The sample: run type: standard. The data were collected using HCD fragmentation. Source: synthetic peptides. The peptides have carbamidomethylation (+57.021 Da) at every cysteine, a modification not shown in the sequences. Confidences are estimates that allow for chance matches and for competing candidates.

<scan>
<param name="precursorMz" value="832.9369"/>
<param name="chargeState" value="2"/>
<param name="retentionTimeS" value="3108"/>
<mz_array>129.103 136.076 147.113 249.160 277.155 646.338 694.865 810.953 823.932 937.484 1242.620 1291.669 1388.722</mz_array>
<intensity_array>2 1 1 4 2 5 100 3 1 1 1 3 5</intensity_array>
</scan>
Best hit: YIPPGSIFLSQWEK
How sure: 90%
Modifications: none; Elemental formula: C81H117N17O21; Calculated monoisotopic mass: 1663.8610 Da; Bond coverage: 4 of 13
Fragment matches: 147.113: y1, 937.484: y7, 1291.669: y11, 646.338: y11²⁺, 1388.722: y12, 694.865: y12²⁺, 277.155: b2, 129.103: y1-H2O, 249.160: a2, 823.932: precursor-H2O²⁺, 136.076: imm Y